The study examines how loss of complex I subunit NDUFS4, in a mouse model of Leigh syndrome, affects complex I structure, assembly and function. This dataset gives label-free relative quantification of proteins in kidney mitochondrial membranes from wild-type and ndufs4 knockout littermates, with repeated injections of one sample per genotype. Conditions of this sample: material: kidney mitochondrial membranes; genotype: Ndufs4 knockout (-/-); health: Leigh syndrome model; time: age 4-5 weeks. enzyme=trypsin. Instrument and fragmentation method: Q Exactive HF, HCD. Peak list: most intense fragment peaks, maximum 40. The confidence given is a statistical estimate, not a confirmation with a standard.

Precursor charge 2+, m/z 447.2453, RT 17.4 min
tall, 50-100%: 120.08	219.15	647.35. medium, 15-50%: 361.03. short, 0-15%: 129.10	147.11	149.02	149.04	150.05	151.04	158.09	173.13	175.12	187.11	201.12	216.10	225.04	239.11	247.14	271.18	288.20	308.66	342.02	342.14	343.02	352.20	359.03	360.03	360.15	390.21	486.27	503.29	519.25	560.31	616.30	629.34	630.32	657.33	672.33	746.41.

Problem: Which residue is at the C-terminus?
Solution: Arginine, R.

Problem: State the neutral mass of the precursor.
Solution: That works out to 892.476 Da: (m/z − 1.00728) × 2.

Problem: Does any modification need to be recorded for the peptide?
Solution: No, nothing to report.

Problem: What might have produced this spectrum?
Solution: FVSGSQLR (secure)

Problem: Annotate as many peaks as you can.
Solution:
imm F	120.08
y1-NH3	158.09
y1	175.12
int(VS)	187.11
int(SQ)	216.10
a2	219.15
b2	247.14
y2-NH3	271.18
y2	288.20
int(SGSQ)	360.15
y4-NH3	486.27
y4	503.29
y5	560.31
y6-H2O	629.34
y6-NH3	630.32
y6	647.35
y7	746.41

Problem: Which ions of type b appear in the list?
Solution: b2.